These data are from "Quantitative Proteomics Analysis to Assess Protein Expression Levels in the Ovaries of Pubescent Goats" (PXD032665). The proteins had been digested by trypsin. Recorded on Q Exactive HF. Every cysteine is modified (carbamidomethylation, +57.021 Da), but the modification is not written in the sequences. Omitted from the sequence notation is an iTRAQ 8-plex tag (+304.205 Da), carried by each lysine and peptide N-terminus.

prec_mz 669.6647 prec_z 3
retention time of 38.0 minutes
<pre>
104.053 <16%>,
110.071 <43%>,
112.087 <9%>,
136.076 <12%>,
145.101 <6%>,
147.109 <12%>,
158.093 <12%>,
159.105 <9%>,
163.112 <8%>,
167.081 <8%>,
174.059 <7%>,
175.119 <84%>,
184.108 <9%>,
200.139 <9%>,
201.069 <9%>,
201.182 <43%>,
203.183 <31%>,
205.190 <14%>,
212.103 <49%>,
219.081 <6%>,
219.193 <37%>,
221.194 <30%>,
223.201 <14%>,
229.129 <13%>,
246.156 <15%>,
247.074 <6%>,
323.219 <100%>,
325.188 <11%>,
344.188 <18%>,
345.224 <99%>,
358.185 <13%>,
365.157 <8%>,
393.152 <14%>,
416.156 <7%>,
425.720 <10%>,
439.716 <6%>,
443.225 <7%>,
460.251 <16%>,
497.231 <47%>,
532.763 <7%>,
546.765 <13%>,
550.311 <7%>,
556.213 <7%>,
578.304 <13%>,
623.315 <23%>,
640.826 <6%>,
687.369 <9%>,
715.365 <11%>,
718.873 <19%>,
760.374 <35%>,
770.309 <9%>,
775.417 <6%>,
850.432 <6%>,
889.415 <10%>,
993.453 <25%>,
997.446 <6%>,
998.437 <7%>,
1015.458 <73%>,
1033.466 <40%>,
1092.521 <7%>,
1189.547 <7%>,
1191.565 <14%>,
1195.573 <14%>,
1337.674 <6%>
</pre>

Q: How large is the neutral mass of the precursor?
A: Result 2005.972 Da; calc: (m/z − 1.00728) × 3.

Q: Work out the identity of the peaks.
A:
M immonium: 104.053
H immonium: 110.071
R-NH3 immonium: 112.087
Y immonium: 136.076
y1-NH3: 158.093
y1: 175.119
y2-NH3: 229.129
y2: 246.156
int(PNI): 325.188
y3: 345.224
int(HYD): 416.156
y4-NH3: 443.225
y4: 460.251
y5: 623.315
y6: 760.374
y7: 889.415
y9-H2O: 1015.458
y9: 1033.466

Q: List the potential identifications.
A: MDPNIVGSEHYDVAR
P(correct): 0.99

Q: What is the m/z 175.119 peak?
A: The ion observed at m/z 175.119 is y1. It represents the last residue (R), charge 1+.

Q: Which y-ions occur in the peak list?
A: y1, y2, y3, y4, y5, y6, y7 and y9.